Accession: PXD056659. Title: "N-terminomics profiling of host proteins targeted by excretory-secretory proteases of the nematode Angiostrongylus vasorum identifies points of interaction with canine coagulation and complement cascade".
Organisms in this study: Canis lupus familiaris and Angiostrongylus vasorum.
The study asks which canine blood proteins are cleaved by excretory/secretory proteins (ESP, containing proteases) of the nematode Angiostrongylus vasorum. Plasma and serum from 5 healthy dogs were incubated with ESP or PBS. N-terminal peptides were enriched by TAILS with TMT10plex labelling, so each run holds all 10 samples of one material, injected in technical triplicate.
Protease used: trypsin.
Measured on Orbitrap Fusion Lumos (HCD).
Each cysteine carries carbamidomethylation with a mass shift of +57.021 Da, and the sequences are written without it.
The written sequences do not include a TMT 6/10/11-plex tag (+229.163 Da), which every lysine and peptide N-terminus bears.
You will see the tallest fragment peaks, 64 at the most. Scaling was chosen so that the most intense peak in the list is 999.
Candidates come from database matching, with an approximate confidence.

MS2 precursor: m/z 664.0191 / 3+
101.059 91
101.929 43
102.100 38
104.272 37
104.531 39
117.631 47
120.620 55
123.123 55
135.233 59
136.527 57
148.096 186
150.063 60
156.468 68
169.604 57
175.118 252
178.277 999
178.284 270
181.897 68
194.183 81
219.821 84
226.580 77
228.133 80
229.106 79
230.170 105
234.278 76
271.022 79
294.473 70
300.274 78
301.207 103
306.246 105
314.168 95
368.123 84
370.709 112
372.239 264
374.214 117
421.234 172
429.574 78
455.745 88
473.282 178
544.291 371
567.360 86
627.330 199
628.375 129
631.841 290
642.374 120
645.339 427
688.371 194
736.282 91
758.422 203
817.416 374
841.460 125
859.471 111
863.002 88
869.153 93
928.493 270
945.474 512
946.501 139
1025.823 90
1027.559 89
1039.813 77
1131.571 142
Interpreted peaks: 175.12 (y1) | 374.21 (y3) | 473.28 (y4) | 688.37 (y6) | 817.42 (y7) | 945.47 (y8) | 1131.57 (y10) | 301.21 (b1) | 544.29 (b3) | 645.34 (b4) | 758.42 (b5) | 859.47 (b6) | 946.50 (b7) | 627.33 (b4-H2O) | 841.46 (b6-H2O) | 928.49 (b7-H2O) | 1027.56 (b8-H2O) | 228.13 (internal-VQ) | 230.17 (cleaved tag)
Best candidate: AQDTLTSVQESQVAQR
Estimated probability: 99%
Formula: C79[13C]4H141N24[15N]O31
Calculated monoisotopic mass: 1989.0330 Da
Precursor mass error: +1.2 ppm
Share of listed intensity explained: 45%
Bonds covered: 12 of 15
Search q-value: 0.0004
Protein match: Apolipoprotein C-III (APOC3, P12279)
Location: 43-58
Precursor neutral mass: 1989.035 Da